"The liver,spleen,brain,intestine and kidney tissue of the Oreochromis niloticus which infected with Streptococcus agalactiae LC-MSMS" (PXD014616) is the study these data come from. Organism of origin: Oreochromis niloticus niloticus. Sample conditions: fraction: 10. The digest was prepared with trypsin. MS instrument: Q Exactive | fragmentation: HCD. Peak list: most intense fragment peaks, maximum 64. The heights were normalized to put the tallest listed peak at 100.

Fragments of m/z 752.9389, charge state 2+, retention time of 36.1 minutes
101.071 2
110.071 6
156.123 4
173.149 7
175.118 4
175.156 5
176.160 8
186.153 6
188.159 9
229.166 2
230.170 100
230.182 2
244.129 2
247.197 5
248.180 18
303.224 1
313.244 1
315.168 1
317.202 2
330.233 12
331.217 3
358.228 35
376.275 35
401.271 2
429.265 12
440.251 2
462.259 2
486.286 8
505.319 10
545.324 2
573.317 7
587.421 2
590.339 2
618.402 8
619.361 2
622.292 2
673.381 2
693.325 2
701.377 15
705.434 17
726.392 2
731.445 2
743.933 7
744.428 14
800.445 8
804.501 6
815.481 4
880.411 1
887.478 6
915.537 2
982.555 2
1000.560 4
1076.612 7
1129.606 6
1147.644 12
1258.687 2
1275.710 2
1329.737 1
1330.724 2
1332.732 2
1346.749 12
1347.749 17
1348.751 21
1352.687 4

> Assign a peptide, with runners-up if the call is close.
[TMT6plex]-QAGSQVSLEK[TMT6plex]
Match confidence: almost certain

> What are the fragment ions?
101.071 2 imm. Q
110.071 6 unassigned
156.123 4 unassigned
173.149 7 unassigned
175.118 4 unassigned
175.156 5 unassigned
176.160 8 unassigned
186.153 6 unassigned
188.159 9 unassigned
229.166 2 unassigned
230.170 100 tag ion
230.182 2 unassigned
244.129 2 unassigned
247.197 5 unassigned
248.180 18 unassigned
303.224 1 unassigned
313.244 1 unassigned
315.168 1 internal SQV
317.202 2 unassigned
330.233 12 a1
331.217 3 unassigned
358.228 35 b1
376.275 35 y1
401.271 2 a2
429.265 12 b2
440.251 2 unassigned
462.259 2 unassigned
486.286 8 b3
505.319 10 y2
545.324 2 a4
573.317 7 b4
587.421 2 unassigned
590.339 2 unassigned
618.402 8 y3
619.361 2 unassigned
622.292 2 unassigned
673.381 2 a5
693.325 2 unassigned
701.377 15 b5
705.434 17 y4
726.392 2 unassigned
731.445 2 unassigned
743.933 7 parent-H2O^2+
744.428 14 parent-NH3^2+
800.445 8 b6
804.501 6 y5
815.481 4 unassigned
880.411 1 unassigned
887.478 6 b7
915.537 2 y6-NH3
982.555 2 b8-H2O
1000.560 4 b8
1076.612 7 y8
1129.606 6 b9
1147.644 12 y9
1258.687 2 unassigned
1275.710 2 unassigned
1329.737 1 unassigned
1330.724 2 unassigned
1332.732 2 unassigned
1346.749 12 unassigned
1347.749 17 unassigned
1348.751 21 unassigned
1352.687 4 unassigned